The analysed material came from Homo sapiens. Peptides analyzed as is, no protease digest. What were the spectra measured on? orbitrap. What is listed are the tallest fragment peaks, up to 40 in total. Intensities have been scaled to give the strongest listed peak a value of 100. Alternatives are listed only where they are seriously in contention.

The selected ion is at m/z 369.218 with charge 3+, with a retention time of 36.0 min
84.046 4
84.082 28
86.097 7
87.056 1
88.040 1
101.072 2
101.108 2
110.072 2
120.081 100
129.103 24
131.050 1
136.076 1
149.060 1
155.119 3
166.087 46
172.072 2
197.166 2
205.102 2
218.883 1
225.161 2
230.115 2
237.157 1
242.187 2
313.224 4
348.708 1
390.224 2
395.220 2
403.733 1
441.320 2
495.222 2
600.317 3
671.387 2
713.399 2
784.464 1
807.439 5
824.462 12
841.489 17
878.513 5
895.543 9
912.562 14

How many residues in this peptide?
Its length is 10 residues.

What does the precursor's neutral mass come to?
With 1.00728 as the proton mass, (m/z − 1.00728) × 3 = 1104.632 Da.

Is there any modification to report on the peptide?
No reportable modification.

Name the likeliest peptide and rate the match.
KLAKTQGNVF
Confidence: confident, 99%
Not ruled out: n/a

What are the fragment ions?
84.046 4 Q-NH3 immonium
84.082 28 K-NH3 immonium
86.097 7 L/I immonium
87.056 1 N immonium
88.040 1 unassigned
101.072 2 Q immonium
101.108 2 a1
110.072 2 unassigned
120.081 100 F immonium
129.103 24 unassigned
131.050 1 unassigned
136.076 1 unassigned
149.060 1 unassigned
155.119 3 unassigned
166.087 46 y1
172.072 2 int. GN
197.166 2 unassigned
205.102 2 unassigned
218.883 1 unassigned
225.161 2 b2-NH3
230.115 2 int. TQ
237.157 1 unassigned
242.187 2 b2
313.224 4 b3
348.708 1 unassigned
390.224 2 unassigned
395.220 2 unassigned
403.733 1 unassigned
441.320 2 b4
495.222 2 unassigned
600.317 3 unassigned
671.387 2 unassigned
713.399 2 unassigned
784.464 1 unassigned
807.439 5 unassigned
824.462 12 b8-NH3
841.489 17 b8
878.513 5 unassigned
895.543 9 unassigned
912.562 14 unassigned